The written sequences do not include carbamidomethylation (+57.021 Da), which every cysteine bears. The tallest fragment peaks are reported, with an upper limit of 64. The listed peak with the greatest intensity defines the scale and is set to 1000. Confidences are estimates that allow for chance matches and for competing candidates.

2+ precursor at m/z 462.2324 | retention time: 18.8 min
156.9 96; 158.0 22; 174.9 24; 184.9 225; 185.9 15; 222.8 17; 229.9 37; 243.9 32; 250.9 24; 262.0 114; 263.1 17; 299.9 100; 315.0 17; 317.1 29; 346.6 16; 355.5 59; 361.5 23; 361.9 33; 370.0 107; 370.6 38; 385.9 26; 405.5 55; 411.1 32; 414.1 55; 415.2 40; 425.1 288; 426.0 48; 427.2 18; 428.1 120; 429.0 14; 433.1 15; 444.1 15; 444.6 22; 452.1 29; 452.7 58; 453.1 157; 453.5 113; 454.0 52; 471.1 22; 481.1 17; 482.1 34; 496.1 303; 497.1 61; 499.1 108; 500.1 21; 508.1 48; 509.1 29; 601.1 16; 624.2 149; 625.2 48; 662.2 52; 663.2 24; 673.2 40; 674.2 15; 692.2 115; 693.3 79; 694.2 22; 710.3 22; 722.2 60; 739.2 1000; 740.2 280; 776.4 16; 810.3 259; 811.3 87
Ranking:
1) (+42.01)-AADKASYR - secure
Formula: C39H62N12O14 | Monoisotopic mass: 922.4508 Da | Backbone bonds with an ion: 6 of 7 | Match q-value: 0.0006 | Precursor neutral mass: 922.450 Da
Annotation:
156.9 a2
174.9 y1
184.9 b2
299.9 b3
370.0 y6^2
411.1 b4-NH3
425.1 y3
426.0 y3 13C
428.1 b4
429.0 b4 13C
453.1 precursor-H2O^2
471.1 a5
481.1 b5-H2O
482.1 b5-NH3
496.1 y4
497.1 y4 13C
499.1 b5
500.1 b5 13C
624.2 y5
625.2 y5 13C
722.2 y6-NH3
739.2 y6
740.2 y6 13C
810.3 y7
811.3 y7 13C

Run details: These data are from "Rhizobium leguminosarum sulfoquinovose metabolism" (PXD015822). The sample was taken from Rhizobium cf. leguminosarum. Sample details: material: whole cell lysate; treatment: sulfoquinovose. Proteins were cut into peptides with trypsin. The instrument in this experiment was LTQ Orbitrap Elite; ions were fragmented by CID. Fragments were measured at unit resolution, so match them within 0.5 m/z.